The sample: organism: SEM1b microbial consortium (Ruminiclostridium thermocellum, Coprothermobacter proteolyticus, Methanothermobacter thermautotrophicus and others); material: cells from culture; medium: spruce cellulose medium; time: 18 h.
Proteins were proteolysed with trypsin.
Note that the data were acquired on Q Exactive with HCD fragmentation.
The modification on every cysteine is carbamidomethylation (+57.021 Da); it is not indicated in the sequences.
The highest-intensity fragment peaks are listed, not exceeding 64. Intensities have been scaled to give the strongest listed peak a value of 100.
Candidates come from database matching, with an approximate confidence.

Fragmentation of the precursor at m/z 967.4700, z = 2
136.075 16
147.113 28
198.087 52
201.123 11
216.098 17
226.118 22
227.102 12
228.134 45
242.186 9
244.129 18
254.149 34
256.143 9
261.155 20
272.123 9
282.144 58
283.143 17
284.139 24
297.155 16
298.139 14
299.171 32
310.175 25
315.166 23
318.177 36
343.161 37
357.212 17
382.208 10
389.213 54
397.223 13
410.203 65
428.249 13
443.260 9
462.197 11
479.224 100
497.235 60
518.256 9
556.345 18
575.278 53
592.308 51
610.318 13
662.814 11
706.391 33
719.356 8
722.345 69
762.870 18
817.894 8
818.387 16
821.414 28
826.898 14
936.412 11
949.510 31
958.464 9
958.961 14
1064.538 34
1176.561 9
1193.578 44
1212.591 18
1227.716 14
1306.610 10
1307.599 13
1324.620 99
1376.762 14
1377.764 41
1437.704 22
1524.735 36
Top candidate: [-17.0265]-QAVQSIMEDKVFGEAGNK (99%)
Calculated mass: 1932.9251 Da; Precursor error: +0.2 ppm; Intensity explained: 78%; Cleavages seen: 15 of 17; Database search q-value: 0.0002; Protein match: Phosphoribosylamine--glycine ligase (purD, A3DEU8); Location: 164-181; Species: Acetivibrio thermocellus
Ion assignments:
136.075 16 n/a
147.113 28 y1
198.087 52 internal QS-H2O
201.123 11 internal SI
216.098 17 internal QS
226.118 22 n/a
227.102 12 n/a
228.134 45 internal VQ
242.186 9 n/a
244.129 18 y2-NH3
254.149 34 a3
256.143 9 n/a
261.155 20 y2
272.123 9 n/a
282.144 58 b3
283.143 17 n/a
284.139 24 n/a
297.155 16 internal VQS-H2O
298.139 14 n/a
299.171 32 internal AVQ
310.175 25 n/a
315.166 23 internal VQS
318.177 36 y3
343.161 37 n/a
357.212 17 n/a
382.208 10 a4
389.213 54 y4
397.223 13 n/a
410.203 65 b4
428.249 13 internal VQSI
443.260 9 n/a
462.197 11 n/a
479.224 100 b5-H2O
497.235 60 b5
518.256 9 y5
556.345 18 n/a
575.278 53 y6
592.308 51 b6-H2O
610.318 13 b6
662.814 11 y12^2
706.391 33 n/a
719.356 8 y13^2
722.345 69 y7
762.870 18 y14^2
817.894 8 y15-H2O^2
818.387 16 y15-NH3^2
821.414 28 y8
826.898 14 y15^2
936.412 11 n/a
949.510 31 y9
958.464 9 parent-H2O^2
958.961 14 parent-NH3^2
1064.538 34 y10
1176.561 9 y11-NH3
1193.578 44 y11
1212.591 18 b11
1227.716 14 n/a
1306.610 10 y12-H2O
1307.599 13 y12-NH3
1324.620 99 y12
1376.762 14 n/a
1377.764 41 n/a
1437.704 22 y13
1524.735 36 y14